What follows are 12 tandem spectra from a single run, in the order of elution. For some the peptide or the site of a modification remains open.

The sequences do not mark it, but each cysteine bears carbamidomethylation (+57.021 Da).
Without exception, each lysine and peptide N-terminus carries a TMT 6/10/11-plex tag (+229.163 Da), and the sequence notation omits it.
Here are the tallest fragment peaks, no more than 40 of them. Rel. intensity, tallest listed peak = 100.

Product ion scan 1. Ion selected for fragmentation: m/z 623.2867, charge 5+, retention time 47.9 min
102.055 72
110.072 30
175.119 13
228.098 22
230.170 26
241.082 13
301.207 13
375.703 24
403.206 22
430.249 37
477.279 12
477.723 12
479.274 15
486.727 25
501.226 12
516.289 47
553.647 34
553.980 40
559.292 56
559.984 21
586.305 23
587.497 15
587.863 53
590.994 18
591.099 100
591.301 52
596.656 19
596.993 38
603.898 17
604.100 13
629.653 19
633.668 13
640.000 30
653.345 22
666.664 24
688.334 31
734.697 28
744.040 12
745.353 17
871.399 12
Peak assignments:
- 102.055: immonium E
- 230.170: intact tag
- 301.207: b1
- 430.249: b2
- 559.292: b3
- 586.305: y11^3
- 587.863: y6^2
- 688.334: b4
- 745.353: b5
- 871.399: b7-98
Putative IDs: {"AEEEGGS(ph)EEEGSDRS(ph)PQESKK": "55%", "AEEEGGSEEEGS(ph)DRS(ph)PQESKK": "25%", "AEEEGGS(ph)EEEGS(ph)DRSPQESKK": "5%"}
Positional isomers that this scan does not fully resolve.
Protein: Neurofilament medium polypeptide (Nefm, P08553)

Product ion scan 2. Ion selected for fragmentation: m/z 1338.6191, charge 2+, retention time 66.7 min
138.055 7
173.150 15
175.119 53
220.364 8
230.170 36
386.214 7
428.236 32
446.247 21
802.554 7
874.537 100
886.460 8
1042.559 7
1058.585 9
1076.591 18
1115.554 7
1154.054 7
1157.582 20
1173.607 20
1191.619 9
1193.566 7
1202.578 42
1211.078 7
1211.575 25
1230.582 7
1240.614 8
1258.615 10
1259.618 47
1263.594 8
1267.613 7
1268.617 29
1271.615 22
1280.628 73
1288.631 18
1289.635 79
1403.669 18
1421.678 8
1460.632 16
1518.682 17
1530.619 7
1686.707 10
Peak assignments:
- 175.119: y1
- 230.170: intact tag
- 428.236: y3-18
- 446.247: y3
- 874.537: b4
- 1042.559: y9-98
- 1058.585: b6-18
- 1076.591: b6
- 1157.582: y10-98
- 1173.607: b7-18
- 1191.619: b7
- 1202.578: b18-98^2
- 1288.631: b8-18
- 1289.635: parent-98^2
- 1403.669: b9-18
- 1421.678: b9
- 1518.682: b10-18
Putative IDs: {"TAKDSDDDDDVTVT(ph)VDRDR": "45%", "TAKDSDDDDDVT(ph)VTVDRDR": "40%"}
Positional isomers that this scan does not fully resolve.
Protein: Syntaxin-1A (Stx1a, O35526)

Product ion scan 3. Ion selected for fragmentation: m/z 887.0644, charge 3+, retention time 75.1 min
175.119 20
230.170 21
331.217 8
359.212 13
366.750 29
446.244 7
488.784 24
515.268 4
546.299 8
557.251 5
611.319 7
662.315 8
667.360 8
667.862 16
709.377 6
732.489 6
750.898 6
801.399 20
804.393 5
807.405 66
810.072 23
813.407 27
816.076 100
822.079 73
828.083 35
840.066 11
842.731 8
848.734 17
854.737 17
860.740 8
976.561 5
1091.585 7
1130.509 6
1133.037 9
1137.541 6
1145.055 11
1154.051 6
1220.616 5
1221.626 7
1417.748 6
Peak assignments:
- 175.119: y1
- 230.170: intact tag
- 331.217: a1
- 359.212: b1
- 366.750: y4^2
- 446.244: b2
- 488.784: y6^2
- 515.268: b3-18
- 546.299: y7^2
- 662.315: b4
- 667.360: y9^2
- 709.377: y10-17^2
- 732.489: y4
- 976.561: y6
- 1091.585: y7
Putative IDs: {"ESSES(ph)T(ph)NTTIEDEDTKVR": "30%", "ESSES(ph)TNT(ph)TIEDEDTKVR": "20%", "ESSES(ph)TNTT(ph)IEDEDTKVR": "15%", "ESS(ph)ES(ph)TNTTIEDEDTKVR": "5%"}
Positional isomers that this scan does not fully resolve.

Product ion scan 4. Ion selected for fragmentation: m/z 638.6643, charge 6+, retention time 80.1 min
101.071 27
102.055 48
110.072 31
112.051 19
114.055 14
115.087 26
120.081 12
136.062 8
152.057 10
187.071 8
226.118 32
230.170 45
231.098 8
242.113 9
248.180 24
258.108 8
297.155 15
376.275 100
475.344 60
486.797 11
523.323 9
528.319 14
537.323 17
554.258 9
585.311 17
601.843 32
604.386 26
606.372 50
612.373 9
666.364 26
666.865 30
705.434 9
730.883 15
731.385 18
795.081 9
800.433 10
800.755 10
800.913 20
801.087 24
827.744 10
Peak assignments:
- 101.071: immonium Q
- 102.055: immonium E
- 230.170: intact tag
- 258.108: int. AEG
- 297.155: int. PQA
- 376.275: y1
- 475.344: y2
- 486.797: b6^2
- 528.319: b7-18^2
- 537.323: b7^2
- 554.258: int. PQAAAD
- 601.843: b8^2
- 604.386: y3
- 666.364: b9^2
- 666.865: b9^2 iso1
- 705.434: y4
- 730.883: b10^2
- 731.385: b10^2 iso1
- 800.433: int. PKESE
- 800.913: b12-98^2
Putative IDs: {"KAEGAGTEEEGT(ph)PKESEPQAAADATEVK": "80%", "KAEGAGTEEEGTPKES(ph)EPQAAADATEVK": "10%"}
Positional isomers that this scan does not fully resolve.
Protein: Brain acid soluble protein 1 (Basp1, Q91XV3)

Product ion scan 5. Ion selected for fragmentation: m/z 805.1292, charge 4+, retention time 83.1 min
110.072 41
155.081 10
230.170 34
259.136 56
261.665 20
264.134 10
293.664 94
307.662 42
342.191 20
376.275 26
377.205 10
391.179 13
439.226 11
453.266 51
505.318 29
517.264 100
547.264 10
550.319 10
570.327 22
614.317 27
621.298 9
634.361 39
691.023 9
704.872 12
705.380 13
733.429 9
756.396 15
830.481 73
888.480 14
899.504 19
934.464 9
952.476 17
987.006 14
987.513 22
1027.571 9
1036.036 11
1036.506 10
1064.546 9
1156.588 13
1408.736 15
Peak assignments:
- 110.072: immonium H
- 155.081: int. GP
- 230.170: intact tag
- 376.275: y1
- 377.205: b1
- 505.318: y2
- 517.264: b3-98
- 614.317: b4-98
- 634.361: y3
- 704.872: y10-98^2
- 705.380: y10-98^2 iso1
- 733.429: y4
- 830.481: y5
- 899.504: y6-98
- 952.476: b8-98
- 987.006: y16-98^2
- 987.513: y16-98^2 iso1
- 1408.736: y10-98
Putative IDs: {"M(ox)AS(ph)PPPSGPPSAAHTPFHQS(ph)PVEEK": "99%"}
Protein: Microtubule-associated protein 1A (Map1a, Q9QYR6)

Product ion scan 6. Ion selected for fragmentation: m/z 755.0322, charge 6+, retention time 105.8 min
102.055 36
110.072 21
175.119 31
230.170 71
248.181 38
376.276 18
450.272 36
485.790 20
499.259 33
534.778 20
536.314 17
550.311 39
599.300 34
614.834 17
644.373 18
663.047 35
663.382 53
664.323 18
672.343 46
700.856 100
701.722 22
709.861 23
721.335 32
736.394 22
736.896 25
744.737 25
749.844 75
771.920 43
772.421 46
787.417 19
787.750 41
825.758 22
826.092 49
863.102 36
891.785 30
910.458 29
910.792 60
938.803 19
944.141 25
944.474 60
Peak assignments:
- 102.055: immonium E
- 175.119: y1
- 230.170: intact tag
- 450.272: b4-98^2
- 485.790: b5-98^2
- 499.259: b4^2
- 534.778: b5^2
- 550.311: b6-98^2
- 599.300: b6^2
- 614.834: b7-98^2
- 644.373: y5
- 663.047: y13^3
- 663.382: y13^3 iso1
- 672.343: b8-98^2
- 700.856: b9-98^2
- 721.335: b8^2
- 749.844: b9^2
- 771.920: y11^2
- 772.421: y11^2 iso1
- 787.417: y16^3
- 787.750: y16^3 iso1
- 825.758: y17^3
- 826.092: y17^3 iso1
Putative IDs: {"QKS(ph)DAEEDGVTGS(ph)QDEEDSKPKAEEDEILNR": "45%", "QKS(ph)DAEEDGVT(ph)GSQDEEDSKPKAEEDEILNR": "20%", "QKS(ph)DAEEDGVTGSQDEEDS(ph)KPKAEEDEILNR": "20%"}
Positional isomers that this scan does not fully resolve.
Protein: Calnexin (Canx, P35564)

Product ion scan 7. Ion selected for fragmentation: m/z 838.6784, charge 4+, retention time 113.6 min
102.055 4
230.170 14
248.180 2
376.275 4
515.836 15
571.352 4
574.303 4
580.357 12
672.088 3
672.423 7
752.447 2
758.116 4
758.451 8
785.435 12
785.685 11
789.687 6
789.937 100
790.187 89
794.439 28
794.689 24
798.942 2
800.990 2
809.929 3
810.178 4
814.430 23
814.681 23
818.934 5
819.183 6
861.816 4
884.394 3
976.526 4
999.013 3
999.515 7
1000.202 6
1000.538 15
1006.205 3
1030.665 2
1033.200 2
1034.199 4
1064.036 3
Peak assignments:
- 102.055: immonium E
- 230.170: intact tag
- 376.275: y1
- 515.836: y5^2
- 571.352: y6-18^2
- 574.303: b4
- 580.357: y6^2
- 672.088: y12^3
- 758.116: y14^3
- 758.451: y14^3 iso1
- 1030.665: y5
Putative IDs: {"GSAEGS(ph)S(ph)DEEGKLVIDEPAKEK": "85%"}
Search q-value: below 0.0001
Protein: Hepatoma-derived growth factor (Hdgf, P51859)

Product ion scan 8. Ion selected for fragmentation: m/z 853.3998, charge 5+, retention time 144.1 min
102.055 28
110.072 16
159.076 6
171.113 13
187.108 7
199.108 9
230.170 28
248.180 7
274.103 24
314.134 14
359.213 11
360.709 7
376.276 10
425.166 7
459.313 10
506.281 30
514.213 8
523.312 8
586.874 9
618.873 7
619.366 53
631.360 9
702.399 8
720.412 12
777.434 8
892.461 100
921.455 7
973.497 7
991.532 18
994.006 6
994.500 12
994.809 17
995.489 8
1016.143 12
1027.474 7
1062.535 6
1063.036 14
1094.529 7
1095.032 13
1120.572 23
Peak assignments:
- 102.055: immonium E
- 110.072: immonium H
- 159.076: int. TG
- 171.113: int. PT-28
- 199.108: int. PT
- 230.170: intact tag
- 274.103: int. TGD
- 314.134: int. PTD
- 359.213: b1
- 376.276: y1
- 459.313: y2-64
- 506.281: b2
- 514.213: int. PTDAE
- 523.312: y2
- 586.874: y7-64^2
- 618.873: y7^2
- 619.366: b3
- 631.360: y4-64
- 702.399: b4-18
- 720.412: b4
- 777.434: b5
- 892.461: b6
- 991.532: b7
- 1094.529: y15-98^2
- 1095.032: y15-98^2 iso1
- 1120.572: b8
Putative IDs: {"EFITGDVEPTDAESAWHS(ph)ENEEEDKLAGDM(ox)K": "65%", "EFITGDVEPTDAES(ph)AWHSENEEEDKLAGDM(ox)K": "15%", "EFITGDVEPT(ph)DAESAWHSENEEEDKLAGDM(ox)K": "10%"}
Positional isomers that this scan does not fully resolve.
Protein: Nucleosome assembly protein 1-like 4 (Nap1l4, Q78ZA7)

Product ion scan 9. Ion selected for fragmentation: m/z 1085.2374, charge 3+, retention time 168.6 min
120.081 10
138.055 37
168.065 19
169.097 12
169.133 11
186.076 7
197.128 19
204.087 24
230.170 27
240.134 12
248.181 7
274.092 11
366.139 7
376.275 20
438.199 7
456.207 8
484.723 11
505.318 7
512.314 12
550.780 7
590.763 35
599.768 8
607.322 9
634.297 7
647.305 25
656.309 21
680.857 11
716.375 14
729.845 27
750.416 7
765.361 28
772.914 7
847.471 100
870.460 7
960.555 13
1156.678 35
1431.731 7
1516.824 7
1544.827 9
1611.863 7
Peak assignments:
- 120.081: immonium F
- 169.097: int. PA
- 169.133: int. PV-28
- 197.128: int. PV
- 230.170: intact tag
- 240.134: int. PAA
- 376.275: y1
- 456.207: int. PAASE
- 484.723: b7^2
- 505.318: y2
- 512.314: b3-98
- 550.780: b9-98^2
- 590.763: b9-18^2
- 599.768: b9^2
- 607.322: b10-98^2
- 647.305: b10-18^2
- 656.309: b10^2
- 680.857: b11-98^2
- 716.375: b12-98^2
- 729.845: b11^2
- 750.416: y5
- 765.361: b12^2
- 772.914: b13-98^2
- 847.471: y6
- 870.460: b7-98
- 960.555: y7
- 1156.678: y9
- 1431.731: b12-98
- 1544.827: b13-98
- 1611.863: y14
Putative IDs: {"RGS(ph)GSVDETLFALPAASEPVIPSSAEK": "60%", "RGSGS(ph)VDETLFALPAASEPVIPSSAEK": "40%"}
Positional isomers that this scan does not fully resolve.
Protein: Reticulon-4 (Rtn4, Q99P72)

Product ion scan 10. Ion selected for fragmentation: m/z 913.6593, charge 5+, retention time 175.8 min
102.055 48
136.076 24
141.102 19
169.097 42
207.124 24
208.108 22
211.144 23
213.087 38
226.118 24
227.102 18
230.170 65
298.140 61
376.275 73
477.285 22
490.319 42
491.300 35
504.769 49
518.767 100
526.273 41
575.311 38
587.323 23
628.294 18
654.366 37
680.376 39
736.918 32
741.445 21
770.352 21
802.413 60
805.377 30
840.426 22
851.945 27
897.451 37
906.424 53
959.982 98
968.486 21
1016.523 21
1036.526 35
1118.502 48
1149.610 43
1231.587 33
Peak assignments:
- 102.055: immonium E
- 211.144: int. IP
- 226.118: int. QP
- 230.170: intact tag
- 376.275: y1
- 477.285: y7-98^2
- 490.319: y2
- 518.767: b7^2
- 526.273: y7^2
- 575.311: b8^2
- 587.323: b3
- 680.376: b10^2
- 736.918: b11^2
- 802.413: b5
- 851.945: b13^2
- 959.982: b15^2
- 1016.523: b16^2
- 1036.526: b7
- 1149.610: b8
Putative IDs: {"IEDSQPHIPLIDDTDLEEDAALKQNSS(ph)PPSS(ph)LNK": "40%", "IEDSQPHIPLIDDTDLEEDAALKQNSS(ph)PPS(ph)SLNK": "35%", "IEDSQPHIPLIDDTDLEEDAALKQNS(ph)SPPSS(ph)LNK": "10%", "IEDSQPHIPLIDDTDLEEDAALKQNS(ph)SPPS(ph)SLNK": "5%"}
Positional isomers that this scan does not fully resolve.
Protein: Plasma membrane calcium-transporting ATPase 2 (Atp2b2, Q9R0K7)

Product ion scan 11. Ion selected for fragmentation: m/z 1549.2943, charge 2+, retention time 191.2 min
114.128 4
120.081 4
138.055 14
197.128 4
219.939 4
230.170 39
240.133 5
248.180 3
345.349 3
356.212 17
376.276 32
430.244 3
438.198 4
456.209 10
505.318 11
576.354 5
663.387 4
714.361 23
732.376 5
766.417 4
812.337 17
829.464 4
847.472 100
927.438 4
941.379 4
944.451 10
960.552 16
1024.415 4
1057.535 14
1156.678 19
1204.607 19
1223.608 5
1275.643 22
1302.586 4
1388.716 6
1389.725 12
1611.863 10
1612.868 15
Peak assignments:
- 120.081: immonium F
- 197.128: int. PV
- 230.170: intact tag
- 240.133: int. PAA
- 356.212: b2-98
- 376.276: y1
- 456.209: int. PAASE
- 505.318: y2
- 576.354: y3
- 663.387: y4
- 714.361: b6-98
- 812.337: b6
- 829.464: y6-18
- 847.472: y6
- 941.379: b7
- 944.451: b8-98
- 960.552: y7
- 1024.415: b8-18
- 1057.535: b9-98
- 1156.678: y9
- 1204.607: b10-98
- 1275.643: b11-98
- 1302.586: b10
- 1388.716: b12-98
- 1611.863: y14
- 1612.868: y14 iso1
Putative IDs: {"GS(ph)GSVDETLFALPAASEPVIPSSAEK": "95%", "GSGS(ph)VDETLFALPAASEPVIPSSAEK": "5%"}
Positional isomers that this scan does not fully resolve.
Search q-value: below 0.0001
Protein: Reticulon-4 (Rtn4, Q99P72)

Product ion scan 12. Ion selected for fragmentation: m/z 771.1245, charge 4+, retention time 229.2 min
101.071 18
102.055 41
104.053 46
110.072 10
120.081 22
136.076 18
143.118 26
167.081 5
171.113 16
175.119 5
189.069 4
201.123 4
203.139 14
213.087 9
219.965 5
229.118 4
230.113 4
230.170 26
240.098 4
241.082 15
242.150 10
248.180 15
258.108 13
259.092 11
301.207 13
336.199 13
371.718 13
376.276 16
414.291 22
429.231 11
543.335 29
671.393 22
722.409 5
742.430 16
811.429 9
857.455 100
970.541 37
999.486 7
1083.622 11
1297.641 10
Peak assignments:
- 101.071: immonium Q
- 102.055: immonium E
- 104.053: immonium M
- 143.118: int. GL-28
- 171.113: int. GL
- 189.069: int. MG
- 201.123: int. DL-28
- 203.139: y2
- 229.118: int. DL
- 230.113: int. EQ-28
- 230.170: intact tag
- 240.098: int. EQ-18
- 241.082: int. EE-18
- 242.150: y3-18
- 258.108: int. EQ
- 259.092: int. EE
- 301.207: b1
- 414.291: b2
- 429.231: int. SVLE
- 543.335: b3
- 671.393: b4
- 742.430: b5
- 857.455: b6
- 970.541: b7
- 1083.622: b8
Putative IDs: {"AIEQADLLQEEDES(ph)PRSVLEEMGLA": "65%", "AIEQADLLQEEDESPRS(ph)VLEEMGLA": "25%"}
Positional isomers that this scan does not fully resolve.
Protein: AP-1 complex subunit sigma-1A (Ap1s1, P61967)

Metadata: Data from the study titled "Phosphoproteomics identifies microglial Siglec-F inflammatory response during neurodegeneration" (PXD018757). Species: Mus musculus. Recorded for this sample: method: TMT labelled, phosphopeptide enrichment, LC-MS/MS. Peptides were generated by digestion with trypsin. Fragmentation was carried out by HCD.